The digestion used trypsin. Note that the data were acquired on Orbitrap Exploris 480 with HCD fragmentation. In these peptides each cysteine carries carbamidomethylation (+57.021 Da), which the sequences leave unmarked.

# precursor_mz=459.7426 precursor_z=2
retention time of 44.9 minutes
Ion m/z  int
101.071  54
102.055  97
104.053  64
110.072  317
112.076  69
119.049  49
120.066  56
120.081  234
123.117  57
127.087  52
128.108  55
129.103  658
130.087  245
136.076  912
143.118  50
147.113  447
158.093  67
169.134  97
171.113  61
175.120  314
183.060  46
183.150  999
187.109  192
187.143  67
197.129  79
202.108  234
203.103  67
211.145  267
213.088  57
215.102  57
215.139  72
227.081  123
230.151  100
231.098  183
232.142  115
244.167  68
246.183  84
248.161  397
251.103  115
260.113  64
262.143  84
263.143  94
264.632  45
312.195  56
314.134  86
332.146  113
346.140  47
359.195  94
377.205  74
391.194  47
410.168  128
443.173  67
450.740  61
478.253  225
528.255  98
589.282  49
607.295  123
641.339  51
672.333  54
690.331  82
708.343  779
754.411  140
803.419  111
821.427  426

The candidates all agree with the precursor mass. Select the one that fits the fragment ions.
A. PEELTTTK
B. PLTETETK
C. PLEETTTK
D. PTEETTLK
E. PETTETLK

Best fit: B

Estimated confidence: very high
Peak identities: 183.15: a2 | 708.34: y6 | 129.10: y1-H2O | 147.11: y1 | 821.43: y7 | 248.16: y2 | 211.15: b2 | 130.09: y1-NH3 | 478.25: y4 | 231.10: TE internal | 607.30: y5 | 332.15: TET internal | 803.42: y7-H2O | 230.15: y2-H2O | 102.06: Imm-E | 359.20: y3-H2O | 314.13: TET-H2O internal | 690.33: y6-H2O | 197.13: LT-H2O internal | 377.21: y3 | 215.14: LT internal | 203.10: TE-CO internal | 187.14: LT-CO internal | 450.74: precursor-H2O²⁺ | 213.09: TE-H2O internal | 312.20: b3 | 589.28: y5-H2O